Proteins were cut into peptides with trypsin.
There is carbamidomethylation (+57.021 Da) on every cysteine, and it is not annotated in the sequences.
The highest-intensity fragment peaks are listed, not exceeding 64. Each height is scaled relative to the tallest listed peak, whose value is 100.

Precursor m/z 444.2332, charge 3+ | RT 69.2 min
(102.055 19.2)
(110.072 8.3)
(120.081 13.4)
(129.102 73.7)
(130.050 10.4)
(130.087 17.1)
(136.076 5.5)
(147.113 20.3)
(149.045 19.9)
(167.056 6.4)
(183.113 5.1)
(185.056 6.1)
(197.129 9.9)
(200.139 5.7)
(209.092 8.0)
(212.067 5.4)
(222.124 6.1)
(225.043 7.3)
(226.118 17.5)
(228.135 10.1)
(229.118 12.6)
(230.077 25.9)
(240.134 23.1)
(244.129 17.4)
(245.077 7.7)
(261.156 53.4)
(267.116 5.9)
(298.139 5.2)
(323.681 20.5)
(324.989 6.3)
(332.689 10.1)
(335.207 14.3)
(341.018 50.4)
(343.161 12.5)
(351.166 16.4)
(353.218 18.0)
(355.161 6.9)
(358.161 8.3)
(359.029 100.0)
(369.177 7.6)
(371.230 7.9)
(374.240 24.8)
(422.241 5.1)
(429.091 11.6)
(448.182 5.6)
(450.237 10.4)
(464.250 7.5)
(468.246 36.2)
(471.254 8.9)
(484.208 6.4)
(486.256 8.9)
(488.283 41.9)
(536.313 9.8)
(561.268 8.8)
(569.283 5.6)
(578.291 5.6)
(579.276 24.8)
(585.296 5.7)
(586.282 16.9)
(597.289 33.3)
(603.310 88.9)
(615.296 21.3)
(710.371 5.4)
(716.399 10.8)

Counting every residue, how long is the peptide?
11 residues.

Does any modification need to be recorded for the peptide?
No, none to report.

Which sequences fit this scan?
EKLDELDNLNK
Estimated probability: 99%
Alternative assignments: none close

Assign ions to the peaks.
  102.055 a1
  129.102 y1-H2O
  130.087 y1-NH3
  147.113 y1
  200.139 int NL-CO
  228.135 int NL
  229.118 int LD
  230.077 int DN
  240.134 b2-H2O
  244.129 y2-NH3
  245.077 int DE
  261.156 y2
  343.161 int LDN
  353.218 b3-H2O
  358.161 int LDE
  371.230 b3
  374.240 y3
  468.246 b4-H2O
  471.254 y4-NH3
  486.256 b4
  488.283 y4
  585.296 y5-H2O
  586.282 y5-NH3
  597.289 b5-H2O
  603.310 y5
  615.296 b5
  710.371 b6-H2O
  716.399 y6